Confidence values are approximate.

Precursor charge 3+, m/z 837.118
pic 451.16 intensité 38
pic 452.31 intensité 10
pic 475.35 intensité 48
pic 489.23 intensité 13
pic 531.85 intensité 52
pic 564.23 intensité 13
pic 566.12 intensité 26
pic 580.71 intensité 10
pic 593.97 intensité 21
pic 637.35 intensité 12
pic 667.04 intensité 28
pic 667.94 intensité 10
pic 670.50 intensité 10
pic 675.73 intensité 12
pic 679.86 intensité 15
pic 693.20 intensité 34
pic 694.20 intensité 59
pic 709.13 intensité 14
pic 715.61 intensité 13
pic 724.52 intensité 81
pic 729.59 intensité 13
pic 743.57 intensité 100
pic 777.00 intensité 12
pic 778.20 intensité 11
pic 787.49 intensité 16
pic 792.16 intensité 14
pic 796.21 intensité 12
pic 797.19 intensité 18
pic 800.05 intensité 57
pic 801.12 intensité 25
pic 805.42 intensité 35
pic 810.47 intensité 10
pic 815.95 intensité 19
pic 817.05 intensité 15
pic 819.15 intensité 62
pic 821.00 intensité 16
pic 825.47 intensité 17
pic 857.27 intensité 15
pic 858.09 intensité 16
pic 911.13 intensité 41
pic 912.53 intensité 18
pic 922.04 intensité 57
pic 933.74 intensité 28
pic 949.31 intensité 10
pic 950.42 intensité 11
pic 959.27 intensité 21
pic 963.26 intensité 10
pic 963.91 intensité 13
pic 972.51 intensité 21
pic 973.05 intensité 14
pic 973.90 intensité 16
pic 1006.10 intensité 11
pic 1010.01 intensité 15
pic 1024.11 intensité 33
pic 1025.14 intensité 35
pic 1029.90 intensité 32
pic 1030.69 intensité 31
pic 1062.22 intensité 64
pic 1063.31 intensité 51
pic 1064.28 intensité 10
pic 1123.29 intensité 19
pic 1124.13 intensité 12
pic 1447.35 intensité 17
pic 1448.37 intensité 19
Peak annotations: 451.16 (y1 +K(tmtpro)), 566.12 (y2 +D), 667.04 (y3 +T), 796.21 (y4 +E), 911.13 (y5 +D), 1024.11 (y6 +L), 1123.29 (y7 +V), 675.73 (y9++ +NL), 1447.35 (y10 +P), 724.52 (y10++), 821.00 (b4), 949.31 (b5 +Q), 475.35 (b5++), 1062.22 (b6 +I), 531.85 (b6++), 637.35 (b8++ +PN), 694.20 (b9++ +L), 743.57 (b10++ +V), 800.05 (b11++ +L), 857.27 (b12++ +D), 922.04 (b13++ +E), 972.51 (b14++ +T), 1029.90 (b15++ +D), 963.26 (b14-H2O++), 452.31 (y1 iso1), 667.94 (y3 iso1), 1063.31 (b6 iso1), 1124.13 (y7 iso1), 1448.37 (y10 iso1)
Peptide candidates:
1. (tmtpro)-SHEYQIPNLVLDETDK(tmtpro) (prob. 0.99)
Modified residues: a TMTpro tag on the N-terminus and a TMTpro tag on K16
Chemical formula: C99[13C]14H179N23[15N]4O36
Precursor neutral mass: 2508.332 Da
Order taken from the database: S1-Y4

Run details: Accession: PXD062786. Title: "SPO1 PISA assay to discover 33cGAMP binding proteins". The sample is from Bacillus phage SPO1. Sample conditions: material: phage-infected cell lysate; extract: soluble protein after heat treatment (PISA); multiplexed conditions: buffer control, 3′3′-cGAMP 200 µM, 3′3′-cGG 200 µM; heat gradient 48–58 °C. Protein cleavage by trypsin. Note that the data were acquired on Orbitrap Eclipse with CID fragmentation. Fragment m/z values are accurate only to about 0.5.